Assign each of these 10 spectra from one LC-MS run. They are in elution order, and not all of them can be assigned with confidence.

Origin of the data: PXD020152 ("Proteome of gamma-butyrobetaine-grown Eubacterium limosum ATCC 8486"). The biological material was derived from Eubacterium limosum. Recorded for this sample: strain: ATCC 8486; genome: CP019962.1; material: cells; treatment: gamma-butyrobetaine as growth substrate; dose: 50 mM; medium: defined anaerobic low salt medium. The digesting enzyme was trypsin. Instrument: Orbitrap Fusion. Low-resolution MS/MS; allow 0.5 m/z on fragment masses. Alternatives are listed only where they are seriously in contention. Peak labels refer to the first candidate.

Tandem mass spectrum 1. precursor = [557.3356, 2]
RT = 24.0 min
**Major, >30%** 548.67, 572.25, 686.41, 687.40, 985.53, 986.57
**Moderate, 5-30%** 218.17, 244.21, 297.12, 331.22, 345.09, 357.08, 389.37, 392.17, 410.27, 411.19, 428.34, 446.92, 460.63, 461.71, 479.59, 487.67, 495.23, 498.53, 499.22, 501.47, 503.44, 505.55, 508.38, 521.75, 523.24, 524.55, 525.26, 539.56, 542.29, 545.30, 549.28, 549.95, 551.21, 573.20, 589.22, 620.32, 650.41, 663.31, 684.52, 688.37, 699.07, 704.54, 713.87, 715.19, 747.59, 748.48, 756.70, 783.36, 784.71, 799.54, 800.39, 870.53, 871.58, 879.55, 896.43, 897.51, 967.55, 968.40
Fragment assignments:
precursor-H2O++	548.67
y10+	985.53
y10+ M+1	986.57
y6+	572.25
y7+	686.41
b8+	783.36
y9+	870.53
b5-NH3+	525.26
b10+	967.55
b2+	244.21
b5+	542.29
y3+	331.22
b9+	896.43
y8+	799.54
b4+	428.34
y2+	218.17
b9+ M+1	897.51
b9-NH3+	879.55
y6+ M+1	573.20
y5+	501.47
b4-H2O+	410.27
b10+ M+1	968.40
b3-H2O+	297.12
Assignment: KN[Deamidated]ALNAAVLAK
Confidence: 0.95
Other contenders: none close
PTMs: deamidation on N2; Bond coverage: 9 of 10; Source protein: Cysteine synthase (B2M23_08270, A0AAC9QTX2); Precursor neutral mass: 1112.657 Da; Stretches of unproven order: A7-V8

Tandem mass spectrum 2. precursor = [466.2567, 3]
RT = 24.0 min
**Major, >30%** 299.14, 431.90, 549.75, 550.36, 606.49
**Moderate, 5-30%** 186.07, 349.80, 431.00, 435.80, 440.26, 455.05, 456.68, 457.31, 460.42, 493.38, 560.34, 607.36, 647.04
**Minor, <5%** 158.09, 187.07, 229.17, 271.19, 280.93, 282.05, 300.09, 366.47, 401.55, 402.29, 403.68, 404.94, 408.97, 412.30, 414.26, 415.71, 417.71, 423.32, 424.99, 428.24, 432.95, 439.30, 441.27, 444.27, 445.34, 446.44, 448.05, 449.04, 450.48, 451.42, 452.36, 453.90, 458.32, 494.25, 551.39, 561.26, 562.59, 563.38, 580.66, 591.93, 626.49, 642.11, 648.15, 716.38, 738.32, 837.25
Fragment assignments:
y11++	606.49
y10++	549.75
b3+	299.14
precursor-H2O+++	460.42
y9++	493.38
y4-NH3+	440.26
y4+	457.31
y8++	435.80
b2+	186.07
y6++	349.80
y4-NH3+ M+1	441.27
b4+	412.30
y4-H2O+	439.30
y12++	642.11
a3+	271.19
y4+ M+1	458.32
Assignment: NAIIN[Deamidated]GDLKPGQR
Confidence: 0.98
Other contenders: none close
PTMs: deamidation on N5; Bond coverage: 7 of 12; Precursor neutral mass: 1395.748 Da; Stretches of unproven order: G6-D7, L8-K9, P10-R13

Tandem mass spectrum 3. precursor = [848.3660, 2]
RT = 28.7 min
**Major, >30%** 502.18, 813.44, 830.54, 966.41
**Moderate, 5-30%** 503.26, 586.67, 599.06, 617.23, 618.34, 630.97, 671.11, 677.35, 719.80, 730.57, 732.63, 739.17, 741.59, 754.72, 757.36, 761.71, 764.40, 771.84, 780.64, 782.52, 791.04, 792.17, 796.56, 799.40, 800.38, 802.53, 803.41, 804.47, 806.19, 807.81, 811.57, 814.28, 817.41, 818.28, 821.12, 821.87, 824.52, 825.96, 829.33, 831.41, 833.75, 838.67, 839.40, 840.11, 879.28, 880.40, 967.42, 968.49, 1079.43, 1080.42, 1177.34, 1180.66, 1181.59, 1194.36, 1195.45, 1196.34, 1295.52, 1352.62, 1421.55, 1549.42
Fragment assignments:
y4+	502.18
y8+	966.41
y9+ or b10+	1079.43
b8-NH3+	800.38
b8+	817.41
y6+	764.40
y8+ M+1	967.42
y13++	741.59
b6+ or y5+	617.23
y12+	1352.62
b11+	1194.36
y7+	879.28
precursor-H2O++	839.40
y4+ M+1	503.26
y11+	1295.52
y10+	1180.66
b11-NH3+	1177.34
y10+ M+1	1181.59
b8+ M+1	818.28
b14+	1549.42
y7+ M+1	880.40
Assignment: VDEGN[Deamidated]TLSDFDPEEK
Confidence: 0.95
Other contenders: none close
PTMs: deamidation on N5; Bond coverage: 9 of 14; Precursor neutral mass: 1694.717 Da; Stretches of unproven order: V1-D2, T6-L7, F10-D11, P12-E14

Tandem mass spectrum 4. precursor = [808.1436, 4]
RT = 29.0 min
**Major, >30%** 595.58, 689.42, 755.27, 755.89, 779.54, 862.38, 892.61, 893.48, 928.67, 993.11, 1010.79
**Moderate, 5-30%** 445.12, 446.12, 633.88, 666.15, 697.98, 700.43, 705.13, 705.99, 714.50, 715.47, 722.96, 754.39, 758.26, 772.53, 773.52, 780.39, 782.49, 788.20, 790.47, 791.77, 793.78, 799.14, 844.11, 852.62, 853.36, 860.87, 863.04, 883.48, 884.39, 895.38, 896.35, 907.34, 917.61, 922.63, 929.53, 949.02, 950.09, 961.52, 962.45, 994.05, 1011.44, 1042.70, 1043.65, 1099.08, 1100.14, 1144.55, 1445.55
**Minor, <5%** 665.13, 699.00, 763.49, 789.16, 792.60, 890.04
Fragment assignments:
y15++	892.61
y24+++	928.67
y15+++	595.58
y17++	993.11
y26+++	1010.79
y13++	779.54
y25+++	961.52
y12++	697.98
y18++	1042.70
b7+	788.20
y6-H2O+	773.52
y22+++	852.62
y23+++	895.38
y14++	844.11
b4+	445.12
b12++	666.15
y19++	1099.08
b13++	722.96
y10++	633.88
b16++	917.61
y15-H2O++	883.48
b10+	1144.55
b7+ M+1	789.16
Assignment: TPFVVEDDKIVSNPEYGATM[Oxidation]INTEKEER as its M+2 isotope
Confidence: 0.99
Other contenders: none close
PTMs: oxidation on M20; Bond coverage: 15 of 27; Precursor neutral mass: 3228.545 Da (M+2 peak); Stretches of unproven order: T1-P2, D8-K9, G17-A18, T19-R28

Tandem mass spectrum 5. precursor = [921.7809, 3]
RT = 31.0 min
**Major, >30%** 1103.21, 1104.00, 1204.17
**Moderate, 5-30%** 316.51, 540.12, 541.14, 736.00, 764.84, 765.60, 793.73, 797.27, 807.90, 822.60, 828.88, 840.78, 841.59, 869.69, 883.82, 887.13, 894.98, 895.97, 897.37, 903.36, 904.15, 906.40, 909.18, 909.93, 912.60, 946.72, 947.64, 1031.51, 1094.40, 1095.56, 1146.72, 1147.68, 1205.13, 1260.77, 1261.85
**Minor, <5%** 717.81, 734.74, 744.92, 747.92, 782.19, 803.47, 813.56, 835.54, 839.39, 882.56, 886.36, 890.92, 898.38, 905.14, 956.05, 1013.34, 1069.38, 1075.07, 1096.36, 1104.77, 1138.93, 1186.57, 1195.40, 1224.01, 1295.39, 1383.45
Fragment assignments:
y20++	1103.21
y22++	1204.17
y21++	1146.72
y17++	946.72
y23++	1260.77
y23+++	840.78
y21+++	764.84
y20-H2O++ or y20-NH3++	1094.40
b5-H2O+	540.12
y22-H2O+++	797.27
y15++	839.39
y13++	717.81
Assignment: ELIDSPSETINEEIAEGDSTTDIKR as its M+1 isotope
Confidence: 0.90
Other contenders: none close
PTMs: none; Bond coverage: 7 of 24; Source protein: MurR/RpiR family transcriptional regulator (B2M23_03395, A0AAC9QS02); Precursor neutral mass: 2762.321 Da (M+1 peak); Stretches of unproven order: E1-L2, P6-E8, T9-I10, N11-E12, E13-R25

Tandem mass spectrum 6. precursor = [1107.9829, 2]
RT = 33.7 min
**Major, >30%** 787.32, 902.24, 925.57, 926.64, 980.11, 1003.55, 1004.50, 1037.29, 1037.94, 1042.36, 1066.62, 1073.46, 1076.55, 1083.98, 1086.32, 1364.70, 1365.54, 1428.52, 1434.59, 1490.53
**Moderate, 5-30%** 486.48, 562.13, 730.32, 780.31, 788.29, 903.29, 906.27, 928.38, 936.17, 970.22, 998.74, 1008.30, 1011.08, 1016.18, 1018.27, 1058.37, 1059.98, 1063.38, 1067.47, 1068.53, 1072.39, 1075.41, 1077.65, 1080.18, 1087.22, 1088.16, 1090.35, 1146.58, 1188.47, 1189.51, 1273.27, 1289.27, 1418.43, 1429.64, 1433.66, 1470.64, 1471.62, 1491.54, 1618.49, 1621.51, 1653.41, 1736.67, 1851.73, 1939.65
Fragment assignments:
y7+	787.32
y8+	902.24
y9+	1003.55
y14+	1490.53
b13+	1428.52
y9+ M+1	1004.50
y6+	730.32
b18+	1939.65
y13+	1433.66
y15+	1621.51
y14+ M+1	1491.54
y7+ M+1	788.29
b9+	1008.30
y8+ M+1	903.29
b13+ M+1	1429.64
y16+	1736.67
Assignment: LYAMDMGPEGFTN[Deamidated]GPELDEK
Confidence: 0.99
Other contenders: none close
PTMs: deamidation on N13; Bond coverage: 10 of 19; Precursor neutral mass: 2213.951 Da; Stretches of unproven order: L1-M4, P8-E9, G10-F11, P15-D18, E19-K20

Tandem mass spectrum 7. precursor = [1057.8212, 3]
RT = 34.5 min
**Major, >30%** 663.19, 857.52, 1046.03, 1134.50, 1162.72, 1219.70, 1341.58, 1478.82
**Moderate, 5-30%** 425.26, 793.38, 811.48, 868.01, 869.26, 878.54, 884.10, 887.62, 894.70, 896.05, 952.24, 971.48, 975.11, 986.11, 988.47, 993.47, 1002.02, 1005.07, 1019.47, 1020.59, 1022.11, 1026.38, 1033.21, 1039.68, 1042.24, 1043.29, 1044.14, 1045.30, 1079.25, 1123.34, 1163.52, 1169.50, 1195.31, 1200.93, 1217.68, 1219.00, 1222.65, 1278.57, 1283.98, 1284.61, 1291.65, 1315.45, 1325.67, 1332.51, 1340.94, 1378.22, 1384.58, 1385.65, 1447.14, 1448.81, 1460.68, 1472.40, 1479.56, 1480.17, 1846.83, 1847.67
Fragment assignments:
y19++	1162.72
y11++	663.19
y18++	1134.50
y22++ or b12-NH3+	1341.58
y25++	1478.82
y21++	1283.98
y23++	1384.58
b25++	1448.81
b16+ M+1	1847.67
y20++	1219.00
y16++	988.47
b16+	1846.83
y22+++	894.70
Assignment: LTSTSDEIGYQYIDFLPNDDHLNEDQK as its M+1 isotope
Confidence: 0.65
Other contenders: LTSTSDEIGYQYIDFLPNDDHLN[Deamidated]EDQK (0.15); LTSTSDEIGYQYIDFLPN[Deamidated]DDHLNEDQK (0.05)
Either deamidation, or the instrument picked a heavier isotope.
Source protein: Trimethylamine methyltransferase family protein (B2M23_02970, A0AAC9QRS6); Precursor neutral mass: 3170.442 Da (M+1 peak)

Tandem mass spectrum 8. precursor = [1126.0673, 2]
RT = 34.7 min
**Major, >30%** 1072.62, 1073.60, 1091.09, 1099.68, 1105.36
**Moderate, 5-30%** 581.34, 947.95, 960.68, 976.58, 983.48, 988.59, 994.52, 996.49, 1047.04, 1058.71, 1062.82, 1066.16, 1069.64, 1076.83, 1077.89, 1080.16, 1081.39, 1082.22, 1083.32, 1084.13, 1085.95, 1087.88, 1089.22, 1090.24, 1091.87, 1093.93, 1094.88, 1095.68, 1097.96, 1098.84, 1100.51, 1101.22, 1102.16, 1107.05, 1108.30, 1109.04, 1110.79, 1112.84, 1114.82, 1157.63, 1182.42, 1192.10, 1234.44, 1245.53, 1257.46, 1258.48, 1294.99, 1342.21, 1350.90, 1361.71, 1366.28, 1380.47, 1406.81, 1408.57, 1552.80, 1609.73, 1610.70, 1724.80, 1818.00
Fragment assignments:
y9+	1099.68
y9+ M+1	1100.51
y16+	1724.80
y15+	1609.73
b11-H2O+	976.58
y18++	947.95
y14+	1552.80
b11+	994.52
y11+	1257.46
y4+	581.34
y15+ M+1	1610.70
b19+	1818.00
Assignment: GVISGIN[Deamidated]GPVVTGTNMTAFQMR
Confidence: 0.85
Other contenders: none close
PTMs: deamidation on N7; Bond coverage: 8 of 21; Source protein: V-type ATP synthase alpha chain (atpA, A0AAC9QWM9); Precursor neutral mass: 2250.120 Da; Stretches of unproven order: G1-S4, G5-I6, P9-V11, T12-G13, T14-A18, Q20-R22

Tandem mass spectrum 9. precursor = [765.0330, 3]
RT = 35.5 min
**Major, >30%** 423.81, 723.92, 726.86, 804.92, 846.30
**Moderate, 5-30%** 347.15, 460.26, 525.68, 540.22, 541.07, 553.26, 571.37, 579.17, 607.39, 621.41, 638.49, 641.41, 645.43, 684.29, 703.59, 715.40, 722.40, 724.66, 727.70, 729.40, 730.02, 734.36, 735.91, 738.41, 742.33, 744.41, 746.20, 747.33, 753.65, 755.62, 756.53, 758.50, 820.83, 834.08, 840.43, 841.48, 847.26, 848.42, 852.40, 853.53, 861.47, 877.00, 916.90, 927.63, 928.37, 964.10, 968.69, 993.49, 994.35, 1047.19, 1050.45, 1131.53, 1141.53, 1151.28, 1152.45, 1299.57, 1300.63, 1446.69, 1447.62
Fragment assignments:
y7+	846.30
y7++	423.81
b15++	723.92
y13++	726.86
y15++	804.92
y7+ M+1	847.26
b9+	840.43
b14+	1299.57
y16++	861.47
b6+ or b12++	571.37
b7+	684.29
b15+	1446.69
y9+	1050.45
y8+	993.49
b14+ M+1	1300.63
b9+ M+1	841.48
b18++	916.90
b10+	927.63
b12+	1141.53
b14-H2O++	641.41
y8+ M+1	994.35
b15+ M+1	1447.62
y18++	968.69
b6-H2O+	553.26
y16-H2O++	852.40
y4+	460.26
y10+	1151.28
y3+	347.15
y9++	525.68
Assignment: EAGVDVIGVSDVTGFPEC[Carbamidomethyl]LDGR as its M+1 isotope
Confidence: 0.99
Other contenders: none close
PTMs: carbamidomethylation on C18; Bond coverage: 11 of 21; Precursor neutral mass: 2292.077 Da (M+1 peak); Stretches of unproven order: E1-V4, D5-V6, G8-V9, D11-V12, P16-C18, D20-R22

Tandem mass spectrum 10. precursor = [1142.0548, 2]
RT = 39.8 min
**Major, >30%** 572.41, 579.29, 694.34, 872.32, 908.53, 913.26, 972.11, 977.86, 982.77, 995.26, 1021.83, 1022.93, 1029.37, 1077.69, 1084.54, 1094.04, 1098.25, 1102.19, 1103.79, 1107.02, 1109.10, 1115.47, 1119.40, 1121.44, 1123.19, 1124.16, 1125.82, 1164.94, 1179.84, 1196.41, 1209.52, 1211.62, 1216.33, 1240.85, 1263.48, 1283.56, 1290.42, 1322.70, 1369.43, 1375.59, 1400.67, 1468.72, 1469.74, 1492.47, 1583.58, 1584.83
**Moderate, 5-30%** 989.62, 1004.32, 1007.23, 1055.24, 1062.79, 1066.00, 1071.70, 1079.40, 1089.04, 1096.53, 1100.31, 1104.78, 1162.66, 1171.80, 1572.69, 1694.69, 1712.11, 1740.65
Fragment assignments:
y14+	1583.58
y19++	1084.54
y6+	694.34
y16++	913.26
y11+	1283.56
y8+	908.53
y13+	1468.72
b8+	872.32
y5+	579.29
b12+	1375.59
b5+	572.41
y13+ M+1	1469.74
y15+	1712.11
y15-NH3+	1694.69
b14-NH3+	1572.69
Assignment: DLTELQN[Deamidated]GQFDLTIDGDLFK
Confidence: 0.90
Other contenders: DLTELQNGQ[Deamidated]FDLTIDGDLFK (0.05)
The fragments leave the site open.
PTMs: deamidation on N7; Bond coverage: 10 of 19; Precursor neutral mass: 2282.095 Da; Stretches of unproven order: L2-E4, F10-L12, T13-I14, G16-K20